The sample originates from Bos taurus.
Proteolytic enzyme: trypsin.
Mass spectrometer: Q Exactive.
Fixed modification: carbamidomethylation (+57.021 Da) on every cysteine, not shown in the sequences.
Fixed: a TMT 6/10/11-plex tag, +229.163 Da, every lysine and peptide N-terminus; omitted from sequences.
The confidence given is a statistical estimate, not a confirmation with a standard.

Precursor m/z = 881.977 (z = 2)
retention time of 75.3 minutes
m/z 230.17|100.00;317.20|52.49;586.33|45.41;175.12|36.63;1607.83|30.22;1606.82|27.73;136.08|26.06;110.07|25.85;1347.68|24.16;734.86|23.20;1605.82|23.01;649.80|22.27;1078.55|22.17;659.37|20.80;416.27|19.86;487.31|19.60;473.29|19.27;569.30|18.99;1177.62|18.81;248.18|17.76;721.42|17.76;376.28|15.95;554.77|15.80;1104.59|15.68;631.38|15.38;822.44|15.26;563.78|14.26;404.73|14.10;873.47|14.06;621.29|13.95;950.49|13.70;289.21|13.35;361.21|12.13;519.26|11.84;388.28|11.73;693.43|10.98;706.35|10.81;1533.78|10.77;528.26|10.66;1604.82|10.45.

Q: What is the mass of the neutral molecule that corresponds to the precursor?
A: In daltons, 1761.939, from (m/z − 1.00728) × 2.

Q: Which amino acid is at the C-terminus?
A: That is arginine (R).

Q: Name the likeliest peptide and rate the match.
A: SVGWYQQVPGSGLR (confidence 99%)

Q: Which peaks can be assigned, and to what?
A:
136.08	Y immonium
175.12	y(1)
230.17	tag ion
289.21	a(1)
317.20	b(1)
388.28	a(2)
416.27	b(2)
519.26	YQQV internal
569.30	y(6)-NH3
586.33	y(6)
631.38	a(4)
659.37	b(4)
822.44	b(5)
873.47	p-NH3²⁺
950.49	b(6)
1078.55	b(7)
1104.59	y(10)
1177.62	b(8)
1347.68	y(12)

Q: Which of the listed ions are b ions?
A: b1, b2, b4, b5, b6, b7 and b8.